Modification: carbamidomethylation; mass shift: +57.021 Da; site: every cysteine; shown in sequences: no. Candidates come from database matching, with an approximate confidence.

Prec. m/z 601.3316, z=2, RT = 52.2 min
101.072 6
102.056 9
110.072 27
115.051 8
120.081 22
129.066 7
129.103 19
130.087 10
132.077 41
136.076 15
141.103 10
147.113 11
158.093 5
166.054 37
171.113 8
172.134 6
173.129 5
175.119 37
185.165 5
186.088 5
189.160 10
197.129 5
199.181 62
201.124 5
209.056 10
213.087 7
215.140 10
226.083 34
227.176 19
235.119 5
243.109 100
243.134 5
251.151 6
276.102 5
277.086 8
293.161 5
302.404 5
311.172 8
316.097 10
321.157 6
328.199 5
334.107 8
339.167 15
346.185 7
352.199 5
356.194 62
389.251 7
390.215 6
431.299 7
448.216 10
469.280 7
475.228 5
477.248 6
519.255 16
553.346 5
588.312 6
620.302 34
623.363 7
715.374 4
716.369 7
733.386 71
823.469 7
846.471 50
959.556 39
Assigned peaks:
m/z 175.119: y(1) +R
m/z 448.216: y(4) +SAD
m/z 519.255: y(5) +A
m/z 620.302: y(6) +T
m/z 733.386: y(7) +L
m/z 846.471: y(8) +I
m/z 959.556: y(9) +L
m/z 243.109: b(2) +NQ
m/z 356.194: b(3) +L
m/z 469.280: b(4) +I
m/z 158.093: y(1)-17
m/z 715.374: y(7)-18
m/z 226.083: b(2)-17
m/z 339.167: b(3)-17
m/z 823.469: b(8)-18
m/z 328.199: a(3)
m/z 197.129: int. LT-18
m/z 199.181: int. LI-28
m/z 215.140: int. LT
m/z 227.176: int. LI
m/z 101.072: Imm-Q
Shortlist:
  NQLILTASADR [very high, 99%]
PTMs: none | Calculated monoisotopic mass: 1200.6463 Da | Precursor error: +2.0 ppm | Share of listed intensity explained: 59% | Cleavages seen: 7 of 10 | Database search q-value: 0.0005 | Protein match: WD repeat-containing protein 41 (WDR41, Q9HAD4) | Taxon: Homo sapiens | Measured neutral mass: 1200.649 Da | Residues whose order the peaks leave open: N1-Q2, S8-D10

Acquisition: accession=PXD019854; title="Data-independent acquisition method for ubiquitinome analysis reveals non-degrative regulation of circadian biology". The sample derives from Homo sapiens. Lysis in SDC buffer, reduction/alkylation, trypsin/LysC digestion; basic reversed-phase fractionation into 96 fractions concatenated into pools; K-ε-GG antibody diGly enrichment; nanoLC (50 cm C18) on Q Exactive HF-X, DDA Top12 HCD for library. Conditions of this sample: strain: U2OS; material: cells; treatment: MG132 (proteasome inhibitor); dose: 10 µM; time: 4 h; medium: DMEM with 10% fetal bovine serum; extract: diGly (K-ε-GG) antibody enrichment; fraction: pool P2. Digest: trypsin. Peptide fragmentation: HCD.